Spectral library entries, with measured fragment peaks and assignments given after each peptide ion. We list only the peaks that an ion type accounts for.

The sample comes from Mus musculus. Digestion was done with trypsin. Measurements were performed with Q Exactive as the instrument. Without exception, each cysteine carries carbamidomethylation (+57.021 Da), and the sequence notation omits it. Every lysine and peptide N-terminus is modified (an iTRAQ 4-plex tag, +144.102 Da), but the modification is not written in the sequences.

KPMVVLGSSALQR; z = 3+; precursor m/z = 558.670
145.108 6 intact tag
175.119 21 y1
201.106 5 internal-PM-CO
229.100 9 internal-PM
286.151 11 y2-NH3
303.177 5 y2
323.203 76 b3 2+
328.168 6 internal-PMV
372.738 58 b4 2+
399.232 5 y3-NH3
416.262 8 y3
417.306 19 b1
422.272 19 b5 2+
487.299 9 y4
574.331 13 y5
617.407 6 a3
645.400 29 b3
661.363 21 y6
700.374 8 y7-H2O
716.473 13 a4
718.384 100 y7
744.469 34 b4
831.469 59 y8
843.537 13 b5
930.537 24 y9
1029.605 6 y10
ID confidence: confident, 99%

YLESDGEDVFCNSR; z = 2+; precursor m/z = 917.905
120.081 17 F immonium
133.043 13 C(cam) immonium
145.108 100 intact tag
158.092 18 y1-NH3
175.119 49 y1
262.150 20 y2
275.081 13 internal-CN
280.177 43 a1
302.098 27 internal-DGE
308.106 17 internal-FC
308.172 97 b1
359.167 20 y3-NH3
376.193 13 y3
417.124 11 internal-DGED
421.257 17 b2
519.198 14 y4-NH3
522.306 10 a3
536.221 18 y4
550.298 27 b3
666.267 12 y5-NH3
683.293 15 y5
752.358 21 b5
782.361 98 y6
897.388 21 y7
1053.445 27 b8
1066.425 10 y9-NH3
1083.452 69 y9
1285.511 22 y11
1414.554 12 y12
1527.648 10 y13
ID confidence: confident, 99%

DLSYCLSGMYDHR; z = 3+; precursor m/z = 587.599
104.053 15 M immonium
110.071 24 H immonium
133.043 30 C(cam) immonium
136.076 62 Y immonium
145.108 15 intact tag
175.119 55 y1
260.136 14 b1
312.178 100 y2
373.220 20 b2
442.242 35 b3-H2O
460.253 43 b3
590.268 18 y4
595.321 16 a4
605.306 32 b4-H2O
623.317 21 b4
755.351 14 a5
778.330 31 y6
783.347 20 b5
865.362 46 y7
ID confidence: confident, 99%

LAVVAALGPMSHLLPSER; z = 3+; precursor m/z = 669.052
110.071 45 H immonium
145.108 54 intact tag
175.119 46 y1
230.198 20 a1
242.150 14 internal-VAA
258.193 47 b1
329.231 35 b2
400.303 23 a3
428.299 87 b3
471.219 20 y4-NH3
488.246 93 y4
527.367 71 b4
598.404 100 b5
601.331 67 y5
612.313 16 y11 2+
714.414 72 y6
839.546 32 b8
851.471 39 y7
938.507 52 y8
1069.545 13 y9
1166.601 30 y10
1223.617 46 y11
ID confidence: confident, 99%

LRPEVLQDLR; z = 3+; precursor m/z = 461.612
145.109 13 intact tag
158.092 9 y1-NH3
175.119 34 y1
271.176 11 y2-NH3
288.203 100 y2
320.698 34 b4 2+
370.233 10 b5 2+
397.268 13 b2-NH3
403.229 5 y3
426.775 10 b6 2+
490.804 7 b7 2+
514.262 5 y4-NH3
531.289 11 y4
548.318 16 b8 2+
612.396 5 a4
623.364 14 b4-NH3
640.391 24 b4
644.373 10 y5
711.464 7 a5
722.433 7 b5-NH3
739.459 17 b5
824.548 8 a6
852.543 9 b6
951.526 8 y8-H2O
ID confidence: confident, 99%

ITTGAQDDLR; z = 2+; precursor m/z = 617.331
145.108 38 intact tag
158.092 7 y1-NH3
175.119 36 y1
230.198 8 a1
258.193 9 b1
271.176 7 y2-NH3
288.203 100 y2
359.241 5 b2
403.229 14 y3
517.311 8 b4
588.348 7 b5
717.353 4 y6
774.378 12 y7
875.422 18 y8
946.460 8 b8
958.461 4 y9-H2O
976.469 49 y9
ID confidence: confident, 99%